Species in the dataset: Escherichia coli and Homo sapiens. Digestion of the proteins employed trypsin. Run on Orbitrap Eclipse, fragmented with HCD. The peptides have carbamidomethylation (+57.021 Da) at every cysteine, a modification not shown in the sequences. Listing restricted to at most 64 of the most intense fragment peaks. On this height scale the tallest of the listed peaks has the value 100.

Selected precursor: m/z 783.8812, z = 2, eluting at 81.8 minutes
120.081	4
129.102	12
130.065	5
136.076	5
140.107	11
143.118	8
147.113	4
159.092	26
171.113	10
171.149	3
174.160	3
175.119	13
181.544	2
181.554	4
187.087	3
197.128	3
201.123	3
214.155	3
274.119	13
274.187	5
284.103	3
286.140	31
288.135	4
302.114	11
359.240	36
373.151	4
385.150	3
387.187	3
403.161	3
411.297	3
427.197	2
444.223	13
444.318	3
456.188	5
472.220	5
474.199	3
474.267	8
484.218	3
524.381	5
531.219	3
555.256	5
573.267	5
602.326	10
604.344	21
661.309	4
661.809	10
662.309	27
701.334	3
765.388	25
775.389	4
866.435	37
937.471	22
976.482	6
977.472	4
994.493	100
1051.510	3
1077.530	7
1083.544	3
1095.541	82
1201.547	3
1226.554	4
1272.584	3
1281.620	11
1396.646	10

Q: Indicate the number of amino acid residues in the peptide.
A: It has 13 residues.

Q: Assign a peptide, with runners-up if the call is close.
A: {"VADWTGATYQDK(prop)R": "90%"}

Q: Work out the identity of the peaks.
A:
* 175.119 = y1
* 359.240 = y2
* 474.267 = y3
* 602.326 = y4
* 765.388 = y5
* 866.435 = y6
* 937.471 = y7
* 994.493 = y8
* 1095.541 = y9
* 1281.620 = y10
* 1396.646 = y11
* 171.113 = b2
* 286.140 = b3
* 472.220 = b4
* 573.267 = b5
* 976.482 = y8-H2O
* 977.472 = y8-NH3
* 1077.530 = y9-H2O
* 555.256 = b5-H2O
* 143.118 = a2
* 444.223 = a4
* 274.119 = int(DW-CO)
* 288.135 = int(WT)
* 302.114 = int(DW)
* 373.151 = int(ADW)
* 385.150 = int(DWT-H2O)
* 403.161 = int(DWT)
* 474.199 = int(ADWT)
* 136.076 = immonium Y
* 159.092 = immonium W

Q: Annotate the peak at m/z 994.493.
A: The peak at m/z 994.493 is the ion y8, which here means the last 8 residues (GATYQDKR), charge 1+.

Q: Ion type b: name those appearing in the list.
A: b2, b3, b4 and b5.